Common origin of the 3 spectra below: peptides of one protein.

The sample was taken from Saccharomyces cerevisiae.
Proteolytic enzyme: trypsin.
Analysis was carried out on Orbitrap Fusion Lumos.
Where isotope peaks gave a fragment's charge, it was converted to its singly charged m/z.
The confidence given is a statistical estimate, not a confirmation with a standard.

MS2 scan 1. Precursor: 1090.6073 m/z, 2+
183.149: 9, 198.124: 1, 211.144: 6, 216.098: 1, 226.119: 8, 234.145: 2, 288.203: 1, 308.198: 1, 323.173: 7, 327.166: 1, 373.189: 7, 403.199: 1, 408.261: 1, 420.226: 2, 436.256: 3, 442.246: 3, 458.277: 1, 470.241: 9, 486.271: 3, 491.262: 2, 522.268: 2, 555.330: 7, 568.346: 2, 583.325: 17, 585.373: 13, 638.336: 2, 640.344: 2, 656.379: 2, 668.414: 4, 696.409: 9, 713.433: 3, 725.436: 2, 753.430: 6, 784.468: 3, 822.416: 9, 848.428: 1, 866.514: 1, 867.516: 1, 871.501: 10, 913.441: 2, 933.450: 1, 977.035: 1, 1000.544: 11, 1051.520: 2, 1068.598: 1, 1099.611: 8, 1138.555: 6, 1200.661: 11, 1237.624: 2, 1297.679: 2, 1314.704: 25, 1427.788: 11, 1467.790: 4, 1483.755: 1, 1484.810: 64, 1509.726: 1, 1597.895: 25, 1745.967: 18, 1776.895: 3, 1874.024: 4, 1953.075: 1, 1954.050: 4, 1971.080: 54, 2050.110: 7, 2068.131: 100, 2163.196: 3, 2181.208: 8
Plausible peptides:
* LPPQFIGLNTVESAQPSILR, very high
Labelled peaks: 183.149 (a2); 198.124 (PQ-CO internal); 211.144 (b2); 216.098 (NT internal); 226.119 (PQ internal); 288.203 (y2); 308.198 (b3); 323.173 (PPQ internal); 373.189 (PQF internal); 408.261 (a4); 436.256 (b4); 470.241 (PPQF internal); 486.271 (PQFI internal); 555.330 (a5); 568.346 (y5-NH3); 583.325 (b5); 585.373 (y5); 640.344 (PPQFIG internal); 656.379 (PQFIGL internal); 668.414 (a6); 696.409 (b6); 713.433 (y6); 725.436 (a7); 753.430 (b7); 784.468 (y7); 866.514 (b8); 871.501 (y8); 977.035 (y18-NH3++); 1000.544 (y9); 1099.611 (y10); 1200.661 (y11); 1297.679 (y12-NH3); 1314.704 (y12); 1427.788 (y13); 1467.790 (b14); 1484.810 (y14); 1597.895 (y15); 2050.110 (y19-NH3)

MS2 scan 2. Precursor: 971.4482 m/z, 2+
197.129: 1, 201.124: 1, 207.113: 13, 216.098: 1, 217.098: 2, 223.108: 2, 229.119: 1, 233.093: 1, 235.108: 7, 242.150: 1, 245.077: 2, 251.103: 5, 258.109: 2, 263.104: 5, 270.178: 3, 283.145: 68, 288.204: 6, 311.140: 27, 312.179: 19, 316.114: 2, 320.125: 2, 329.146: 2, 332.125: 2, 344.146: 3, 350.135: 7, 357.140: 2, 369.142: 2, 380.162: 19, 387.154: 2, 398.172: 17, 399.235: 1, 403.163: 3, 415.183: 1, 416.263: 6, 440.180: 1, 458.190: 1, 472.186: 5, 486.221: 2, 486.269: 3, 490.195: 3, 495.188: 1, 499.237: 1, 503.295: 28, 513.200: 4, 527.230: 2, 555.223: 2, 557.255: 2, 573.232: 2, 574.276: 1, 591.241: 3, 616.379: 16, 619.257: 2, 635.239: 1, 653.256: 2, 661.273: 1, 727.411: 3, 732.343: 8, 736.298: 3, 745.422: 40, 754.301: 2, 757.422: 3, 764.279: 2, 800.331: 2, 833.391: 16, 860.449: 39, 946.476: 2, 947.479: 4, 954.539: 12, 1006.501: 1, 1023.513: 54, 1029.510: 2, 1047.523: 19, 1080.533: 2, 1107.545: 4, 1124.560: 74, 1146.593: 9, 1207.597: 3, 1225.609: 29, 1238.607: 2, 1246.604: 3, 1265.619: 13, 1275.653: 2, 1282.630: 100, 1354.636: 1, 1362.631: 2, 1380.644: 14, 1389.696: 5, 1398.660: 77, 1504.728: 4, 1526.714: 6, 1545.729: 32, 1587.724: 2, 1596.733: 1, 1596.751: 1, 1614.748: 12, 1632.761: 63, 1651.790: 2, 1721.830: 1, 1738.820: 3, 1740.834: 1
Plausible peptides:
* FYSFDGTTYDEISQIR, very high
Labelled peaks: 201.124 (IS internal); 207.113 (SF-CO internal); 216.098 (SQ internal); 217.098 (SF-H2O internal); 223.108 (YS-CO internal); 233.093 (YS-H2O internal); 235.108 (SF internal); 242.150 (QI internal); 245.077 (DE internal); 251.103 (YS internal); 263.104 (FD internal); 283.145 (a2); 288.204 (y2); 311.140 (b2); 320.125 (FDG internal); 332.125 (SFD-H2O internal); 350.135 (SFD internal); 380.162 (b3-H2O); 398.172 (b3); 399.235 (y3-NH3); 416.263 (y3); 486.269 (y4-NH3); 503.295 (y4); 513.200 (YSFD internal); 527.230 (b4-H2O); 616.379 (y5); 727.411 (y6-H2O); 745.422 (y6); 800.331 (b7-H2O); 860.449 (y7); 1023.513 (y8); 1124.560 (y9); 1207.597 (y10-H2O); 1225.609 (y10); 1282.630 (y11); 1526.714 (y13-H2O)

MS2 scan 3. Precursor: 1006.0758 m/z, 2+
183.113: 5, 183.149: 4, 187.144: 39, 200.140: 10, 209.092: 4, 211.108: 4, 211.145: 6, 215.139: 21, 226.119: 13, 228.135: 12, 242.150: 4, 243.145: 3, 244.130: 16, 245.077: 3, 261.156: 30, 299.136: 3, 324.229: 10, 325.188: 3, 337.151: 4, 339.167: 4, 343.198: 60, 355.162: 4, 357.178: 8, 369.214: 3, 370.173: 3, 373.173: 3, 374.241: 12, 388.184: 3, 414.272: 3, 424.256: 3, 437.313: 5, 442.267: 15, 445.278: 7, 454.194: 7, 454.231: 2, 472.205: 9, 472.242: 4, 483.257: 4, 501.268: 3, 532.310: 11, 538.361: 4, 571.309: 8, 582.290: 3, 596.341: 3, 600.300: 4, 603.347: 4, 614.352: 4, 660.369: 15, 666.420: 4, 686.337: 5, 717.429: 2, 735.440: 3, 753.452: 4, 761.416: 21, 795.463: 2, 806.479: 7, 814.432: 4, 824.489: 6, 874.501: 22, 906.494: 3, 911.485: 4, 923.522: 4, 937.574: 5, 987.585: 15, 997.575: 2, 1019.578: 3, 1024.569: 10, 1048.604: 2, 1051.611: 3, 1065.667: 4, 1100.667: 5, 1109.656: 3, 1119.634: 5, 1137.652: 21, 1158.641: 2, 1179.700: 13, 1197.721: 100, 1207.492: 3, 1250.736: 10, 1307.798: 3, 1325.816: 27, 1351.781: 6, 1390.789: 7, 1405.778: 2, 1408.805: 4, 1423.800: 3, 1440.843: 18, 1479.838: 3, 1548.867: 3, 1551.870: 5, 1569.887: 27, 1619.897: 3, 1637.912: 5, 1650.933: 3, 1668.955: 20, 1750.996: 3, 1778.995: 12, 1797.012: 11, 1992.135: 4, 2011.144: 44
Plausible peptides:
* TIQVEDKPIILTGASAINK, very high
Labelled peaks: 183.149 (PI-CO internal); 187.144 (a2); 200.140 (QV-CO internal); 211.145 (PI internal); 215.139 (b2); 228.135 (QV internal); 242.150 (IQ internal); 243.145 (y2-H2O); 244.130 (y2-NH3); 245.077 (ED internal); 261.156 (y2); 324.229 (PII internal); 325.188 (b3-H2O); 339.167 (QVE-H2O internal); 343.198 (b3); 355.162 (EDK-H2O internal); 357.178 (QVE internal); 373.173 (EDK internal); 374.241 (y3); 414.272 (a4); 424.256 (b4-H2O); 437.313 (PIIL internal); 442.267 (b4); 445.278 (y4); 472.205 (QVED internal); 472.242 (VEDK internal); 532.310 (y5); 538.361 (PIILT internal); 571.309 (b5); 603.347 (y6); 660.369 (y7); 686.337 (b6); 761.416 (y8); 814.432 (b7); 874.501 (y9); 911.485 (b8); 987.585 (y10); 1024.569 (b9); 1100.667 (y11); 1109.656 (a10); 1119.634 (b10-H2O); 1137.652 (b10); 1197.721 (y12); 1250.736 (b11); 1307.798 (y13-H2O); 1325.816 (y13); 1351.781 (b12); 1390.789 (b13-H2O); 1408.805 (b13); 1440.843 (y14); 1479.838 (b14); 1548.867 (b15-H2O); 1551.870 (y15-H2O); 1569.887 (y15); 1619.897 (b16-H2O); 1637.912 (b16); 1650.933 (y16-H2O); 1668.955 (y16); 1750.996 (b17); 1778.995 (y17-H2O); 1797.012 (y17); 2011.144 (parent)

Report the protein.
Acetyl-CoA carboxylase, mitochondrial (HFA1, P32874).